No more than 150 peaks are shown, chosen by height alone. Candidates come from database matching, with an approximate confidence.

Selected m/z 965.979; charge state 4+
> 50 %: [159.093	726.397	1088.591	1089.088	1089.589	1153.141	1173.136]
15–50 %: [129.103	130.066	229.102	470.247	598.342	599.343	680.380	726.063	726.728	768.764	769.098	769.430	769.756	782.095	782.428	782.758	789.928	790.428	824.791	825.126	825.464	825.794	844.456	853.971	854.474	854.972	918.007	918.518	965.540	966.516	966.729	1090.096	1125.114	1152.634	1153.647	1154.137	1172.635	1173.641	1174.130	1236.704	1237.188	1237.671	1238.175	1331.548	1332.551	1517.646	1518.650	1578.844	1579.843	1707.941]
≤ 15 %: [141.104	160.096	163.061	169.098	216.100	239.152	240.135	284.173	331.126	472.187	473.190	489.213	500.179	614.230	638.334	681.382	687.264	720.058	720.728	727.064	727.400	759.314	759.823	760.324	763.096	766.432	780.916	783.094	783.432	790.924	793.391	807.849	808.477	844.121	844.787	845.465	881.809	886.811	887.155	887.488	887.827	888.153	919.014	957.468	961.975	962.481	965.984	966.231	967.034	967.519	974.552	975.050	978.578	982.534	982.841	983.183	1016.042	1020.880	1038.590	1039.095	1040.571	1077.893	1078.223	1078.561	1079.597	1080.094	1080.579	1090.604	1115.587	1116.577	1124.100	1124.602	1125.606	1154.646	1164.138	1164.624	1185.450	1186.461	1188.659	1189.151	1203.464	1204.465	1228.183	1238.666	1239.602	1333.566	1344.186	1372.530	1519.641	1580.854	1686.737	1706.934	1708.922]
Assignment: KQSDWNGDLDGDWPAPMLQKPPYQDGLKPEGIHK (prob. 90%)
Mods: none; Elemental formula: C173H258N46O53S; Monoisotopic mass: 3859.8628 Da; Explained intensity: 56%; Backbone bonds with an ion: 12 of 33; Observed mass: 3859.887 Da
Explained peaks: y1-H2O = 129.103, imm. W = 159.093, imm. W 13C = 160.096, b2-H2O = 239.152, b2-NH3 = 240.135, y2 = 284.173, int. QSD = 331.126, int. PMLQ = 470.247, int. PMLQK = 598.342, int. PMLQK 13C = 599.343, int. PAPMLQ = 638.334, y6 = 680.380, y6 13C = 681.382, y19(3+) = 726.063, y19(3+) 13C = 726.397, y19(3+) 13C2 = 726.728, y19(3+) 13C3 = 727.064, b13(2+) = 759.314, y14-H2O(2+) = 780.916, y21(3+) = 782.095, y21(3+) 13C = 782.428, y21(3+) 13C2 = 782.758, y21(3+) 13C3 = 783.094, y14(2+) = 789.928, y14(2+) 13C = 790.428, y14(2+) 13C2 = 790.924, b14(2+) = 807.849, y7 = 808.477, y22(3+) = 844.121, y22(3+) 13C = 844.456, y22(3+) 13C2 = 844.787, y15(2+) = 853.971, y15(2+) 13C = 854.474, y15(2+) 13C2 = 854.972, y16(2+) = 918.007, p(4+) = 965.984, p(4+) 13C = 966.231, y17(2+) = 974.552, y17(2+) 13C = 975.050, y9 = 978.578, y19-H2O(2+) = 1079.597, y19-H2O(2+) 13C = 1080.094, y19(2+) = 1088.591, y19(2+) 13C = 1089.088, y19(2+) 13C2 = 1089.589, y19(2+) 13C3 = 1090.096, y20-NH3(2+) = 1115.587, y20(2+) = 1124.100, y20(2+) 13C = 1124.602, y21-NH3(2+) = 1164.138, y21(2+) = 1172.635, y21(2+) 13C = 1173.136, y21(2+) 13C2 = 1173.641, b12 = 1331.548, b12 13C = 1332.551, b12 13C2 = 1333.566, b13 = 1517.646, b13 13C = 1518.650, b13 13C2 = 1519.641, y14 = 1578.844, y14 13C = 1579.843, y14 13C2 = 1580.854, y15 = 1706.934, y15 13C = 1707.941

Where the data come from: The sample originates from Homo sapiens. The fragmentation method was HCD.